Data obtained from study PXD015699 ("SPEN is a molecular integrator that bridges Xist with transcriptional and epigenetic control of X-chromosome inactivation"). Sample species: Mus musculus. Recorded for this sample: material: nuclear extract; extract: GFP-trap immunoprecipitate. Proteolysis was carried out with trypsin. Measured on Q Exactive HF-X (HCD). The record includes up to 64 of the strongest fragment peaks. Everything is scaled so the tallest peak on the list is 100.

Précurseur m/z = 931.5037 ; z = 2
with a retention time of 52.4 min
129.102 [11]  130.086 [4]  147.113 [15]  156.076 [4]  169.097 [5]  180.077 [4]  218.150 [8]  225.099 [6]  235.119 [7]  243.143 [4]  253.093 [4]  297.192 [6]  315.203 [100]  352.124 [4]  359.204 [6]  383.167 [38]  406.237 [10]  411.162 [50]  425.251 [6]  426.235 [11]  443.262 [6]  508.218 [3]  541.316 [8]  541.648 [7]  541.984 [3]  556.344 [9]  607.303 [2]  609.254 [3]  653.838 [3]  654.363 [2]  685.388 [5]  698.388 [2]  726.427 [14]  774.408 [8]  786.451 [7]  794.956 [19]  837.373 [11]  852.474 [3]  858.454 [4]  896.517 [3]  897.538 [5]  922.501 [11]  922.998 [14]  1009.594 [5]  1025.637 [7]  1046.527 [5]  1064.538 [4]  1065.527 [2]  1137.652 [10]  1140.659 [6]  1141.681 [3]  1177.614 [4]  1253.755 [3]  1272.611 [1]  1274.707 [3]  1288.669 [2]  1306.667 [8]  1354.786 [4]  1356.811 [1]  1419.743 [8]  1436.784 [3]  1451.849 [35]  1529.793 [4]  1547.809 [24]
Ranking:
1. SADHPTLDKVLELQPAK [99%]
Calculated monoisotopic mass: 1860.9945 Da
Stretches of unproven order: S1-A2
Interpreted peaks: 315.203 is y3, 411.162 is b4, 383.167 is a4, 1451.849 is y13, 1547.809 is b14, 794.956 is y14^2, 147.113 is y1, 922.998 is precursor-NH3^2, 726.427 is y13^2, 837.373 is b8, 922.501 is precursor-H2O^2, 426.235 is y4-NH3, 129.102 is y1-H2O, 556.344 is y5, 774.408 is b14^2, 1306.667 is b12, 1419.743 is b13, 218.150 is y2, 786.451 is y14-NH3^2, 1025.637 is y9, 235.119 is internal HP, 425.251 is y4-H2O, 443.262 is y4, 225.099 is internal DH-CO, 297.192 is y3-H2O, 1140.659 is y10, 169.097 is internal PA, 897.538 is y8, 1046.527 is b10-H2O, 685.388 is y6, 1177.614 is b11, 253.093 is internal DH, 1354.786 is y12, 130.086 is y1-NH3, 1064.538 is b10, 858.454 is b16^2, 1529.793 is b14-H2O, 508.218 is b5, 653.838 is b12^2, 852.474 is y15^2, 1253.755 is y11